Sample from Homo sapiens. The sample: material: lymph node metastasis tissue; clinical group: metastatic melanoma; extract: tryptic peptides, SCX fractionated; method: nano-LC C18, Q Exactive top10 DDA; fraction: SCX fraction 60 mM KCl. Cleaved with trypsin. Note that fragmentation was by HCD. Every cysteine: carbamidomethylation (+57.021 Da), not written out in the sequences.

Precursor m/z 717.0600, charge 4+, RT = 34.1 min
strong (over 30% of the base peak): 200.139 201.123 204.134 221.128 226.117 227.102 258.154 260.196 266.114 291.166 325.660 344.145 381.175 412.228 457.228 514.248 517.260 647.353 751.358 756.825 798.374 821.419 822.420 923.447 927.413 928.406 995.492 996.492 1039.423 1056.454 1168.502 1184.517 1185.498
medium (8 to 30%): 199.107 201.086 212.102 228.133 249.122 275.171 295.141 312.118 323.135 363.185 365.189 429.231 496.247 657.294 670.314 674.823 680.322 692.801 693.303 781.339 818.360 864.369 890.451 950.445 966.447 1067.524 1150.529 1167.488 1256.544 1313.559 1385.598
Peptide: EGPGPEDTVQDN(deam)LGAAGAEEEQEEHQK (80%); EGPGPEDTVQ(deam)DNLGAAGAEEEQEEHQK (5%); something unlisted (15%)
Species: Homo sapiens; Precursor neutral mass: 2864.211 Da
Marked peaks (first sequence):
| m/z | ion |
|---|---|
| 212.102 | internal GPG |
| 266.114 | b3-H2O |
| 275.171 | y2 |
| 323.135 | b4-H2O |
| 344.145 | internal DN(deam)L |
| 381.175 | internal PGPE |
| 412.228 | y3 |
| 670.314 | y5 |
| 692.801 | y12++ |
| 693.303 | y12++ iso1 |
| 756.825 | y14++ |
| 781.339 | y6-NH3 |
| 798.374 | y6 |
| 864.369 | b9-H2O |
| 927.413 | y7 |
| 928.406 | y17++ |
| 1039.423 | y8-NH3 |
| 1056.454 | y8 |
| 1167.488 | y9-H2O |
| 1185.498 | y9 |
| 1256.544 | y10 |
| 1313.559 | y11 |